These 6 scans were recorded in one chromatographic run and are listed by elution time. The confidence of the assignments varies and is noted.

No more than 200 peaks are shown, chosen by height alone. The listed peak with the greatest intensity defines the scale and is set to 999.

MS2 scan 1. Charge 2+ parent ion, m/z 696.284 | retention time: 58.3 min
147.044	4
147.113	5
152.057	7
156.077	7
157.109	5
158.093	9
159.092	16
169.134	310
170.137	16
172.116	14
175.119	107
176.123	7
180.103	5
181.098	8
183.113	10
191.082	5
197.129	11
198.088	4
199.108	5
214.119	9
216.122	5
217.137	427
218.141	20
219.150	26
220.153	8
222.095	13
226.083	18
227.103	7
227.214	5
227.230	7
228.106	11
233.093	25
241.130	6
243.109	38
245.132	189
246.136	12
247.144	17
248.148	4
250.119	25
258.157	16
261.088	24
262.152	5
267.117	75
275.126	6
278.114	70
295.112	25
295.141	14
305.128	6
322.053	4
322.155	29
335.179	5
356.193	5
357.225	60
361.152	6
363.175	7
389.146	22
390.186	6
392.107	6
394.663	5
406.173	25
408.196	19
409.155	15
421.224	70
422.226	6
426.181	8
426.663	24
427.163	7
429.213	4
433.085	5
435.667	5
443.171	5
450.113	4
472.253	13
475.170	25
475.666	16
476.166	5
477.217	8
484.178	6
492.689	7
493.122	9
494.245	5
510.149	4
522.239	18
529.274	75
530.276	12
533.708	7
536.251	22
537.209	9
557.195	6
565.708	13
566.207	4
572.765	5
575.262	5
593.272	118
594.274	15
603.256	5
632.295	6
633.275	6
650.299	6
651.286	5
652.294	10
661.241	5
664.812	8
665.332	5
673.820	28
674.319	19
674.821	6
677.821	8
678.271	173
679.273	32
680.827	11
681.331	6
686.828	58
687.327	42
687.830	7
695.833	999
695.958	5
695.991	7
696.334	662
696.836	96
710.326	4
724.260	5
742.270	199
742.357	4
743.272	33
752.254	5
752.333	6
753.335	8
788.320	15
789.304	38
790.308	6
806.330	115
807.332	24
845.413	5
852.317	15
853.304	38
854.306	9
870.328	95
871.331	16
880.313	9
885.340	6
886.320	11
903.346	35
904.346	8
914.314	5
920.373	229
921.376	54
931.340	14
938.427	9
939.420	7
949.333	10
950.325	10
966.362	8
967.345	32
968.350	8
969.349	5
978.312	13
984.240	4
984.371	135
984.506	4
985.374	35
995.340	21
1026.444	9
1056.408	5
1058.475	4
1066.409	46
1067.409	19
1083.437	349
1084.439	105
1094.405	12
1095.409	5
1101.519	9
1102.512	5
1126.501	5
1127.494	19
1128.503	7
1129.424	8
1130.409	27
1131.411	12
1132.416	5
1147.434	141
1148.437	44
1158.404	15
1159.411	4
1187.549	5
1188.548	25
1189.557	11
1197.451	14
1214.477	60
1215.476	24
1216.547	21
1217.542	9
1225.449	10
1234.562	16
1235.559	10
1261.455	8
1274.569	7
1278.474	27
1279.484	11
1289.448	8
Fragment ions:
a2: 217.137
y9-64: 1083.437
y8-64: 920.373
y6: 742.270
b2: 245.132
y6-64: 678.271
y9: 1147.434
y8: 984.371
y5: 593.272
y7-64: 806.330
y1: 175.119
y9-64+i: 1084.439
y7: 870.328
internal MY-28: 267.117
y5-64: 529.274
internal YN: 278.114
y3: 421.224
y10-64: 1214.477
y3-64: 357.225
y8-64+i: 921.376
y9+i: 1148.437
internal NQ: 243.109
y7-17: 853.304
y8+i: 985.374
y6+i: 743.272
y6-64+i: 679.273
y8-17: 967.345
y2: 322.155
y10: 1278.474
y9-17: 1130.409
internal YNQ: 406.173
internal YN-28: 250.119
internal MY: 295.112
y7-18(2+): 426.663
y7-64+i: 807.332
y10-64+i: 1215.476
y4: 536.251
a2+i: 218.141
b3: 408.196
b4: 522.239
y2-64: 258.157
y7+i: 871.331
internal MYN: 409.155
y7-18: 852.317
y5+i: 594.274
y9-17(2+): 565.708
y4-64: 472.253
b2+i: 246.136
y5-64+i: 530.276
y9-17+i: 1131.411
y10+i: 1279.484
y7-17+i: 854.306
internal MYNQ: 537.209
y1-17: 158.093
y9-18: 1129.424
y8-17+i: 968.350
y10-17: 1261.455
y8-18: 966.362
y8(2+): 492.689
y1+i: 176.123
y7-18(2+)+i: 427.163
y2-17: 305.128
y3+i: 422.226
b5-17: 633.275
internal NQC[+45.9877]: 392.107
b5: 650.299
y8-17(2+): 484.178
b3-18: 390.186
y8-17+2i: 969.349
y6-18: 724.260
a4: 494.245
y7(2+): 435.667
y5-18: 575.262
y1-18: 157.109
y9-17+2i: 1132.416
internal C[+45.9877]GD: 322.053
y9-17(2+)+i: 566.207
internal QC[+45.9877]GD: 450.113
Best hit: IMYNQC[+45.9877]GDVM[+15.9949]R
Posterior probability: 90%
Not ruled out: n/a

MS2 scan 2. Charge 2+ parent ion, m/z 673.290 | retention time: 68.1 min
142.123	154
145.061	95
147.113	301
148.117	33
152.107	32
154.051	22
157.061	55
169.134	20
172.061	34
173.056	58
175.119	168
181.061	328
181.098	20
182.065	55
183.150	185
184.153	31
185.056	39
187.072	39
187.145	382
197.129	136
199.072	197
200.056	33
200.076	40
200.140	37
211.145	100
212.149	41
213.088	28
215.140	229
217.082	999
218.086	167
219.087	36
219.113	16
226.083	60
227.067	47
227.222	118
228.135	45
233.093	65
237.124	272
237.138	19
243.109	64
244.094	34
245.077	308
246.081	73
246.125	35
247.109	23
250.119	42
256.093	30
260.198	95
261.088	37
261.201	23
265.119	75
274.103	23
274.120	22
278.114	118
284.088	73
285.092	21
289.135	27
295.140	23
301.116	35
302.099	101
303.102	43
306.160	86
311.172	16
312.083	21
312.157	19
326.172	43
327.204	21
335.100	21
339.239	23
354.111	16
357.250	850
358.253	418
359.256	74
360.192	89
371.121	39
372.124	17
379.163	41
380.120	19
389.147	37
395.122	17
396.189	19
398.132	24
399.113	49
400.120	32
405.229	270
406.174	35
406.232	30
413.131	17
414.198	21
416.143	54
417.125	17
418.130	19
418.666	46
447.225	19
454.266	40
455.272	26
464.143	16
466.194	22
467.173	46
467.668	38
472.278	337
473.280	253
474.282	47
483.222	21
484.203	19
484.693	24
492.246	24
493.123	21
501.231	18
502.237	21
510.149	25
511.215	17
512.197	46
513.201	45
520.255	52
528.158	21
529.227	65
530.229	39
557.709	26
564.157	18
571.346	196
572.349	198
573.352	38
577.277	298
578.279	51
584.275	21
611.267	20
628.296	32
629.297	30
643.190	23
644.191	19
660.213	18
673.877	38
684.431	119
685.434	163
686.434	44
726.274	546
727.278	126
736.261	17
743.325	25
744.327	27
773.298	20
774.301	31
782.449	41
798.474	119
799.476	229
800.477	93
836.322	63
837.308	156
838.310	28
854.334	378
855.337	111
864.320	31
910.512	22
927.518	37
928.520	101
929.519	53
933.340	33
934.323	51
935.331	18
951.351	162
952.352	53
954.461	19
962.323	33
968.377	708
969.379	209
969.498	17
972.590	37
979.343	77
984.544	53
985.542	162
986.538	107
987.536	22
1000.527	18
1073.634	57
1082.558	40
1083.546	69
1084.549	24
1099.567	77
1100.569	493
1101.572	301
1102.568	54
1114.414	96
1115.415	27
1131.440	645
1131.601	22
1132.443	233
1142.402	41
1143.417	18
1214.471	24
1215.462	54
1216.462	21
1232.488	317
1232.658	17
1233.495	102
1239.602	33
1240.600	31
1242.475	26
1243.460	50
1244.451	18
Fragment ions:
y8: 968.377
y9: 1131.440
y6: 726.274
a2: 187.145
y7: 854.334
y10: 1232.488
y5: 577.277
y3: 405.229
y9+i: 1132.443
b2: 215.140
y8+i: 969.379
y1: 175.119
y8-17: 951.351
y7-17: 837.308
b2-18: 197.129
y6+i: 727.278
y7+i: 855.337
y10+i: 1233.495
y9-17: 1114.414
b3-18: 360.192
y2: 306.160
y7-18: 836.322
y10-17: 1215.462
y8-17+i: 952.352
y4: 520.255
y5+i: 578.279
y7-18(2+): 418.666
internal TYN: 379.163
internal YNQ: 406.174
y3+i: 406.232
y7-17+i: 838.310
y2-17: 289.135
y9-17+i: 1115.415
y9-17(2+): 557.709
y10-18: 1214.471
b4: 492.246
y8(2+): 484.693
y10-17+i: 1216.462
Best hit: ITYNQC[+45.9877]GDVMR
Posterior probability: 90%
Not ruled out: n/a

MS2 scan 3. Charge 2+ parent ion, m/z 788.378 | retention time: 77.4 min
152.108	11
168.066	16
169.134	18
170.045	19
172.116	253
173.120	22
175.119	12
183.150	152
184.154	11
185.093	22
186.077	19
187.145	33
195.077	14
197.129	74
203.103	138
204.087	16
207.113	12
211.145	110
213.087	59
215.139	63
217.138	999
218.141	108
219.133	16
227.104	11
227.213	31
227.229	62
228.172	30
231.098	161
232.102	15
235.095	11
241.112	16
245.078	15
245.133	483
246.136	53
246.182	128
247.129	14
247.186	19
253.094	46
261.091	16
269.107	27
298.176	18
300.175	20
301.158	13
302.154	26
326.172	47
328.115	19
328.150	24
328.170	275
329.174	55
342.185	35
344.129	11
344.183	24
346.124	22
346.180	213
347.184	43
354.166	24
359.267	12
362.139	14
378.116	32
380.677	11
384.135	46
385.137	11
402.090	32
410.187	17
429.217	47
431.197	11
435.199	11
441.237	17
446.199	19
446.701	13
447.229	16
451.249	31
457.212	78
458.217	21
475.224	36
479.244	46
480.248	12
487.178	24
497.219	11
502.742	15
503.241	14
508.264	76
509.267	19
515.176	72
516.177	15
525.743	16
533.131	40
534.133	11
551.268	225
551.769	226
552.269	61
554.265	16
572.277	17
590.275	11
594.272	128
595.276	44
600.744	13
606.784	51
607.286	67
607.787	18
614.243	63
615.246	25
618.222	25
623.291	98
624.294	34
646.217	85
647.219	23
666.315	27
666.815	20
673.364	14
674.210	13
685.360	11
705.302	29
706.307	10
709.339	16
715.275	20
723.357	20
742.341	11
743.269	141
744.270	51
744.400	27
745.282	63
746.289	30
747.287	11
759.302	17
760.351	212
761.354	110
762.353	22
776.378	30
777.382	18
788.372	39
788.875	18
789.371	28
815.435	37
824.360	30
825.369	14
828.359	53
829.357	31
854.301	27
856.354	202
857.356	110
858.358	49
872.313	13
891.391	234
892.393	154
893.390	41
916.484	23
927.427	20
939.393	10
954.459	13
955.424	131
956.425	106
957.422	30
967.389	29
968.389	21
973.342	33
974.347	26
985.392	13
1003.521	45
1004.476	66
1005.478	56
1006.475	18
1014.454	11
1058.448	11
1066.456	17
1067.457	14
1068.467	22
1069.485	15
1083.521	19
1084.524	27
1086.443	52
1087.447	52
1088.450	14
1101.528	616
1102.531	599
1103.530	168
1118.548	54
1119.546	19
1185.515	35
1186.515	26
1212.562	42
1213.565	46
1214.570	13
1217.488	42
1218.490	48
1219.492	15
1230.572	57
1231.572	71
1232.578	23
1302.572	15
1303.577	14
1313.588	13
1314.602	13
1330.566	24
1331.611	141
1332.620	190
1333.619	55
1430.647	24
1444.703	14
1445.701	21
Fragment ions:
a2: 217.138
y9: 1101.528
y9+i: 1102.531
b2: 245.133
b3-18: 328.170
y7: 891.391
y9(2+)+i: 551.769
y9(2+): 551.268
b3: 346.180
y6: 760.351
y11+i: 1332.620
y9+2i: 1103.530
internal TE: 231.098
y7+i: 892.393
internal PI-28: 183.150
y11: 1331.611
internal PIMHDC[+45.9877]: 743.269
internal TE-28: 203.103
internal PIMHD: 594.272
y2: 246.182
internal PI: 211.145
y6+i: 761.354
a2+i: 218.141
y5: 623.291
b4-18: 457.212
y4: 508.264
internal LT-18: 197.129
internal HDC[+45.9877]I: 515.176
y10+i: 1231.572
y10-18(2+)+i: 607.286
y8: 1004.476
internal LT: 215.139
y9(2+)+2i: 552.269
internal TE-18: 213.087
y10: 1230.572
y8+i: 1005.478
b3-18+i: 329.174
y11+2i: 1333.619
b2+i: 246.136
y10-18(2+): 606.784
internal PIMHDC[+45.9877]+i: 744.270
b10+i: 1218.490
internal LTE-18: 326.172
internal MHD: 384.135
y10-18+i: 1213.565
internal PIMH: 479.244
internal HD: 253.094
internal PIMHD+i: 595.276
b3+i: 347.184
y10-18: 1212.562
b10: 1217.488
y7+2i: 893.390
internal MHDC[+45.9877]: 533.131
precursor(2+): 788.372
b4: 475.224
internal PIM: 342.185
y5+i: 624.294
internal LT-28: 187.145
internal DC[+45.9877]I: 378.116
internal HDC[+45.9877]: 402.090
y2-18: 228.172
precursor(2+)+2i: 789.371
y11(2+): 666.315
internal MH: 269.107
internal TEP: 328.150
internal LTE: 344.183
b11: 1330.566
y10+2i: 1232.578
y6+2i: 762.353
y12+i: 1445.701
b4-18+i: 458.217
y11(2+)+i: 666.815
y7(2+): 446.199
y2+i: 247.186
y9-18: 1083.521
y4+i: 509.267
y8+2i: 1006.475
precursor(2+)+i: 788.875
y10-18(2+)+2i: 607.787
internal LTEP: 441.237
b5: 572.277
a4: 447.229
b9-18(2+): 525.743
internal MH-28: 241.112
b5-18: 554.265
y8(2+): 502.742
a11: 1302.572
internal TE+i: 232.102
internal HDC[+45.9877]I+i: 516.177
b10+2i: 1219.492
a11+i: 1303.577
y8(2+)+i: 503.241
y12: 1444.703
y7(2+)+i: 446.701
y10-18+2i: 1214.570
y3: 359.267
internal PIMH+i: 480.248
internal IMHD: 497.219
internal MHDC[+45.9877]+i: 534.133
internal MHD+i: 385.137
b6: 685.360
internal PI-28+i: 184.154
y6(2+): 380.677
y6-18: 742.341
internal EP: 227.104
Best hit: MLTEPIMHDC[+45.9877]IVK
Posterior probability: 90%
Not ruled out: n/a

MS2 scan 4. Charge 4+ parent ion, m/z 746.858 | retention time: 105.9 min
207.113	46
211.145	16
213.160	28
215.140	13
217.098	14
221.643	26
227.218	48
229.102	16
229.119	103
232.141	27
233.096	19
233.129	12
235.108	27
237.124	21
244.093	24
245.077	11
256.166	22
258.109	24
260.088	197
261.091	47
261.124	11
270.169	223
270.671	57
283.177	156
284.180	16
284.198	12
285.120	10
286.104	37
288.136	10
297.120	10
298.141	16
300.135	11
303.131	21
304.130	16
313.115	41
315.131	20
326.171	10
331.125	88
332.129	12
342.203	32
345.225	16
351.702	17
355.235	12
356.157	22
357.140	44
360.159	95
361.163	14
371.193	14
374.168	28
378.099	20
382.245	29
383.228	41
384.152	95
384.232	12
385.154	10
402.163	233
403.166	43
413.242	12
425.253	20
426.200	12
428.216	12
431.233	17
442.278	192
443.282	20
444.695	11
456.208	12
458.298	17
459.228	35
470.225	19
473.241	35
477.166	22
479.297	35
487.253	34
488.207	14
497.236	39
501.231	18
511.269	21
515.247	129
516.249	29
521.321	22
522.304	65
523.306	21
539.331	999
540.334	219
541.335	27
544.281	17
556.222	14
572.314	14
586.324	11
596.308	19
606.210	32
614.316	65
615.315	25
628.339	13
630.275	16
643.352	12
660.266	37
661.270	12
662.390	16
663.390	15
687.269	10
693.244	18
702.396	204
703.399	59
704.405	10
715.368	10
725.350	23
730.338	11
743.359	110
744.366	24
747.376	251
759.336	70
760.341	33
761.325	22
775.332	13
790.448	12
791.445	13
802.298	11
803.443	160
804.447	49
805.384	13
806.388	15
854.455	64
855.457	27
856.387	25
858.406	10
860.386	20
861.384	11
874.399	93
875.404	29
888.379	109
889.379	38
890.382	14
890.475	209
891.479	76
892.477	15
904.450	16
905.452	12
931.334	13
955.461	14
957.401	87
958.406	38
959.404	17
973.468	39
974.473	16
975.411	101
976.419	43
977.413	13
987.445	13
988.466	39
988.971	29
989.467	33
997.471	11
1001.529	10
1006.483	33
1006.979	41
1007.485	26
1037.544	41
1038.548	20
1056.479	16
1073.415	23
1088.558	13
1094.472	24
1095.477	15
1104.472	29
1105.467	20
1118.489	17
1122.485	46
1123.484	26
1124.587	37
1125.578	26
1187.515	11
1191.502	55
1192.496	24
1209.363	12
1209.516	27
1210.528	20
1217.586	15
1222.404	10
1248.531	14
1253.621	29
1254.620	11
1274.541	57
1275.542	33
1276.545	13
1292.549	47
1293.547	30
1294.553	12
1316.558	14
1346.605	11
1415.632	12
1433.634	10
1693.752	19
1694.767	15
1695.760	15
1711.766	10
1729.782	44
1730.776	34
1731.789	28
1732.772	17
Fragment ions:
y5: 539.331
b5: 402.163
y5(2+): 270.169
y5+i: 540.334
y8: 890.475
y6: 702.396
b3: 260.088
y4: 442.278
y7: 803.443
internal PGK: 283.177
b6: 515.247
b8: 743.359
internal VE: 229.119
b5-18: 384.152
internal VEM: 360.159
b9: 874.399
b4: 331.125
y8+i: 891.479
y5-17: 522.304
b7: 614.316
y6+i: 703.399
y5(2+)+i: 270.671
y7+i: 804.447
internal EM: 261.091
internal SF-28: 207.113
y15: 1729.782
b5+i: 403.166
b4-18: 313.115
y9: 1037.544
y18(2+)+i: 1006.979
b10: 973.468
b6-18: 497.236
internal PGKPMC[+45.9877]: 660.266
internal IVEM: 473.241
internal VEMV: 459.228
y15+i: 1730.776
a6: 487.253
y18(2+): 1006.483
internal PMC[+45.9877]VE: 606.210
internal IVE: 342.203
y11: 1253.621
b6+i: 516.249
internal VPGK: 382.245
b9+i: 875.404
a5: 374.168
y15+2i: 1731.789
internal IV: 213.160
y5+2i: 541.335
internal SF: 235.108
y2: 232.141
y4(2+): 221.643
y18(2+)+2i: 1007.485
b9-18: 856.387
b7+i: 615.315
b8+i: 744.366
internal DAA: 258.109
internal GDA: 244.093
b8-18: 725.350
internal AAI: 256.166
internal PMC[+45.9877]V: 477.166
a4: 303.131
internal PGKPM: 511.269
y5-17+i: 523.306
internal GDAA: 315.131
y4+i: 443.282
y4-17: 425.253
y9+i: 1038.548
internal PMC[+45.9877]: 378.099
internal EM-28: 233.096
b7-18: 596.308
internal PMC[+45.9877]VES: 693.244
y6(2+): 351.702
internal PGK+i: 284.180
y3: 345.225
internal PM: 229.102
internal PL: 211.145
b10+i: 974.473
y8+2i: 892.477
internal DAAI: 371.193
internal VEM+i: 361.163
internal SF-18: 217.098
b10-18: 955.461
internal AAIV: 355.235
internal AIV: 284.198
b4+i: 332.129
internal YP-28: 233.129
internal PGKPMC[+45.9877]+i: 661.270
internal AIVE: 413.242
internal YP: 261.124
a7: 586.324
y11+i: 1254.620
y18-18(2+): 997.471
y6+2i: 704.405
a8: 715.368
b5-18+i: 385.154
y15-18: 1711.766
Best hit: SGDAAIVEMVPGKPMC[+45.9877]VESFSTYPPLGR
Posterior probability: 90%
Not ruled out: n/a

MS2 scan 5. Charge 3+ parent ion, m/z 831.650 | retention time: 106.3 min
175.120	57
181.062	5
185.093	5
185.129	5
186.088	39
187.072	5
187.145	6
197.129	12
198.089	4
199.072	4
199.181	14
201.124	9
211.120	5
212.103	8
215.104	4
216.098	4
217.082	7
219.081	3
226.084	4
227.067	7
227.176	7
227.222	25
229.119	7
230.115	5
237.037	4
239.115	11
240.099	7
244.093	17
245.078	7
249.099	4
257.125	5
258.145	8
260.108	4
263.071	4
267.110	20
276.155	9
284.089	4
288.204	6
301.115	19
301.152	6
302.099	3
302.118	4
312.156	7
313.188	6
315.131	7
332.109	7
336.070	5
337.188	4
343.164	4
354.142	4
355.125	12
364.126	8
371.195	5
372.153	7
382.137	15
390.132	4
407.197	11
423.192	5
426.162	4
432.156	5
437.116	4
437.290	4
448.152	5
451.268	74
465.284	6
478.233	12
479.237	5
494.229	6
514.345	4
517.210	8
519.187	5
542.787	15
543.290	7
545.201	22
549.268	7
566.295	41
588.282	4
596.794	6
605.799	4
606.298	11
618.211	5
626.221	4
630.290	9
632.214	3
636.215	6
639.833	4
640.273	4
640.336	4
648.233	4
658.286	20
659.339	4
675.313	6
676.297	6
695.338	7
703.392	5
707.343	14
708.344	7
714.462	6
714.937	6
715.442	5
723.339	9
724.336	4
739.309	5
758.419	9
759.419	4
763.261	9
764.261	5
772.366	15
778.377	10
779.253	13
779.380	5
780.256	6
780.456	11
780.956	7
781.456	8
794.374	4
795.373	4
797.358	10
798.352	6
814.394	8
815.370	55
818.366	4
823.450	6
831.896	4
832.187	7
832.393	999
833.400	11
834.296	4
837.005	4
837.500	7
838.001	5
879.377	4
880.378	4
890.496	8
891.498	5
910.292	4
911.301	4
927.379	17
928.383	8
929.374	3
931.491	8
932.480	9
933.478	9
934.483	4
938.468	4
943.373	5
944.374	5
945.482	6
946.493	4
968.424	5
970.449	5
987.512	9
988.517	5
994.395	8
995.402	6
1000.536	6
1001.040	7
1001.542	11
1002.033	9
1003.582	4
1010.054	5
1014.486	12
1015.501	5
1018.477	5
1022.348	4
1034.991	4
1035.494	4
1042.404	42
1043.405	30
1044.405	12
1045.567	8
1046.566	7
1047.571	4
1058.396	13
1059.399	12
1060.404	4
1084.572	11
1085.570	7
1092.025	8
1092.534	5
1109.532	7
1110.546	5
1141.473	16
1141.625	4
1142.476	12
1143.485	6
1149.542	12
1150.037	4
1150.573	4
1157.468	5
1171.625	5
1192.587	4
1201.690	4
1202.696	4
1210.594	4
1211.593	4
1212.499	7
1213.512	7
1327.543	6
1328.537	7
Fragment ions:
y9: 1042.404
b2: 186.088
y9+i: 1043.405
b3: 301.115
y8: 927.379
y10: 1141.473
y6: 707.343
y9+2i: 1044.405
y4: 478.233
y10+i: 1142.476
y3: 407.197
y5: 606.298
y7: 778.377
y2: 276.155
b7: 763.261
y2-18: 258.145
y8+i: 928.383
y6+i: 708.344
internal QDA: 315.131
y12+i: 1328.537
y11: 1212.499
internal QQD: 372.153
internal SED: 332.109
y11+i: 1213.512
y12: 1327.543
internal ATQ: 301.152
y10+2i: 1143.485
b7+i: 764.261
b4: 432.156
y7+i: 779.380
y4+i: 479.237
internal DC[+45.9877]A: 336.070
b5: 519.187
y5-18: 588.282
b6: 648.233
b3+i: 302.118
b8+i: 911.301
b8: 910.292
b3-17: 284.089
internal DC[+45.9877]AT: 437.116
Best hit: NADMSEDM[+15.9949]QQDAVDC[+45.9877]ATQAMEK
Posterior probability: 50%
Not ruled out: NADM[+15.9949]SEDMQQDAVDC[+45.9877]ATQAMEK, probability 40%
Localization is not certain.

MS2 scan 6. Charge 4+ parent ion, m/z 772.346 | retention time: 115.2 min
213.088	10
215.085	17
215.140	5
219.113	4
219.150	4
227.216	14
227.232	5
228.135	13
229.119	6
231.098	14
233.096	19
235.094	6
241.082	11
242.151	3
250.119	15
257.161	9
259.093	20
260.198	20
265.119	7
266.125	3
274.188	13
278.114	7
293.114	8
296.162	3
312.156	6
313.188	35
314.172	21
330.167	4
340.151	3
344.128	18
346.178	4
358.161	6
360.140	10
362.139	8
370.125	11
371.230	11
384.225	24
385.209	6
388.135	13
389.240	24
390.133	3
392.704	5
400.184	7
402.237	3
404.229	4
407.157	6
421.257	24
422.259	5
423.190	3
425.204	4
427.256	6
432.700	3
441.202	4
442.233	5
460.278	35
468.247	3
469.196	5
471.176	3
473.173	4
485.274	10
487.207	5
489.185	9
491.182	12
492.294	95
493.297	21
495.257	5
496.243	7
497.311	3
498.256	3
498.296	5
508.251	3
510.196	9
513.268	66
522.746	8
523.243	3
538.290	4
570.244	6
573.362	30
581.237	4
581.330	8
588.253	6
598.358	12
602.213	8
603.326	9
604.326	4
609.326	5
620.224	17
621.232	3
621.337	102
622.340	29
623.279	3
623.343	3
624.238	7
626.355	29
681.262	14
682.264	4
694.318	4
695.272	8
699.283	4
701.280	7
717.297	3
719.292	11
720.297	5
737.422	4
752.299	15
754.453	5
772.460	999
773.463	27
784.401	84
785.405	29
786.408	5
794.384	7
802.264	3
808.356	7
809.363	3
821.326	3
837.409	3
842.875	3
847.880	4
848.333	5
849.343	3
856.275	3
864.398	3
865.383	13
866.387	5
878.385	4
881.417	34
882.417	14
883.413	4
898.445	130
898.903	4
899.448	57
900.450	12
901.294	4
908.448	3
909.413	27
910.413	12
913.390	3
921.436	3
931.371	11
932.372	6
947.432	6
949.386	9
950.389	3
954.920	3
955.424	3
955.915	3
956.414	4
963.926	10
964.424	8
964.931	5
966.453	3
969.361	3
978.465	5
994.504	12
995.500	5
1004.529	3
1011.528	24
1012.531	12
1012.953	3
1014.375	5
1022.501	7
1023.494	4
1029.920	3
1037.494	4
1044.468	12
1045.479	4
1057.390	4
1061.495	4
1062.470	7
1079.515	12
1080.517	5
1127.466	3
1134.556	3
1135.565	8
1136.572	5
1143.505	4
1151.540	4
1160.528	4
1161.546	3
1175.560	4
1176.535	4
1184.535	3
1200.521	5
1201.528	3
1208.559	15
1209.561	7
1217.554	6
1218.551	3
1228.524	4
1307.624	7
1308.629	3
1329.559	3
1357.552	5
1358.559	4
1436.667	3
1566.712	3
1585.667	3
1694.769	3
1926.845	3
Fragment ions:
y7: 898.445
y5: 621.337
y4: 492.294
y6: 784.401
y7+i: 899.448
y7-17: 881.417
y6+i: 785.405
y5+i: 622.340
y8: 1011.528
y3: 421.257
y4+i: 493.297
internal EE: 259.093
b2: 233.096
b3-18: 344.128
b2-18: 215.085
b5: 620.224
internal NY-28: 250.119
y7-17+i: 882.417
internal TE: 231.098
y2: 274.188
internal EEE: 388.135
internal IN: 228.135
y8+i: 1012.531
b4: 491.182
y8-17: 994.504
y7+2i: 900.450
b8-18: 931.371
b6: 719.292
internal EE-18: 241.082
internal EEE-18: 370.125
internal TE-18: 213.088
internal TEE: 360.140
b18(2+): 963.926
y5-18: 603.326
internal TEEE: 489.185
y2-17: 257.161
b8: 949.386
b3: 362.139
b5-18: 602.213
internal YE: 293.114
b18(2+)+i: 964.424
b9: 1062.470
internal YE-28: 265.119
internal NY: 278.114
b6-18: 701.280
internal EEV: 358.161
y10: 1217.554
internal NYE: 407.157
internal VET-18: 312.156
internal EV: 229.119
b8-18+i: 932.372
y3+i: 422.259
internal TL: 215.140
internal EEEV: 487.207
y8-17+i: 995.500
b18(2+)+2i: 964.931
b7: 848.333
b6+i: 720.297
y6+2i: 786.408
y6(2+): 392.704
y10-17: 1200.521
y9: 1160.528
b16(2+): 878.385
b10: 1175.560
b4-18: 473.173
y17(2+): 956.414
y3-17: 404.229
y7-17+2i: 883.413
y9-17: 1143.505
y5-18+i: 604.326
internal AF: 219.113
internal VET: 330.167
b18-18(2+): 954.920
internal LAG: 242.151
b15(2+): 842.875
y5+2i: 623.343
y18(2+): 1012.953
b18-18(2+)+i: 955.424
internal EEV-18: 340.151
b8+i: 950.389
y10+i: 1218.551
b18: 1926.845
internal AGH: 266.125
b5+i: 621.232
b7+i: 849.343
b19-17(2+): 1029.920
y21(2+): 1184.535
y10-17+i: 1201.528
Best hit: MTEEEVETLLAGHEDANGC[+45.9877]INYEAFVR
Posterior probability: 90%
Not ruled out: n/a

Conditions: The sample was obtained from Danio rerio. The study asks how the germline-specific cap-binding protein eIF4E1b stores and represses maternal mRNAs in zebrafish. Interaction partners were identified by anti-GFP immunoprecipitation with mass spectrometry from oocytes and embryos expressing GFP-tagged eIF4E1b or eIF4E1c, with wild-type lysates as bead controls. TMT proteomics of embryo stages and proteomics of mutant gonads were also performed. Proteolysis was carried out with trypsin. The data were collected using HCD fragmentation.